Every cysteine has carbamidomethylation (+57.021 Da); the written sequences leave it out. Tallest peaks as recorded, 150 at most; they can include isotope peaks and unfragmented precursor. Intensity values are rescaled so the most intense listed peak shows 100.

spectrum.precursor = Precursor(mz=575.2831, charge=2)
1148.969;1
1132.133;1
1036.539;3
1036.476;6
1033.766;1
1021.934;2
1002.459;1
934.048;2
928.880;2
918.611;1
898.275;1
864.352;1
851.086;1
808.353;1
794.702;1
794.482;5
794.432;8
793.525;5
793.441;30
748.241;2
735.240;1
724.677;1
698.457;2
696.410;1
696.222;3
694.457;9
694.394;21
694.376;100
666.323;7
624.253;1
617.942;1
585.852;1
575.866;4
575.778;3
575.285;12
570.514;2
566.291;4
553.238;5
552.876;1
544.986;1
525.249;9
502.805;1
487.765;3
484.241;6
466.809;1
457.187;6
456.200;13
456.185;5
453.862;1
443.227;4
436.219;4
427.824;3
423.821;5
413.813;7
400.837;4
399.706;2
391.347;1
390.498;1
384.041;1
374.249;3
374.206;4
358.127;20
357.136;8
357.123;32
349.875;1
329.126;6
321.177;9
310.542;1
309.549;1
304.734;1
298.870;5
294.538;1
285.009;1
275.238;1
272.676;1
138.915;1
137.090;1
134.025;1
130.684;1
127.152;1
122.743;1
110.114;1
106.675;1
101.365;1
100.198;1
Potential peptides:
1. LY[+79.9663]VPLYSSK [0.99]
Elemental formula: C52H81N10O17P
Theoretical neutral mass: 1148.5519 Da
Explained intensity: 53%
Protein's organism: Homo sapiens
Precursor neutral mass: 1148.552 Da
Stretches of unproven order: S7-K9
Fragment assignments:
321.177  y(3)
329.126  a(2)
357.123  b(2)
374.206  internal PLY
456.185  b(3)
484.241  y(4)
525.249  a(4)
553.238  b(4)
575.285  prec++
666.323  b(5)
694.376  y(6)
793.441  y(7)
1036.476  y(8)

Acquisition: The analysed material came from Homo sapiens. Sample conditions: strain: HEK293T; material: cell lysate; extract: TiO2 phosphopeptide enrichment. Digestion protease: trypsin.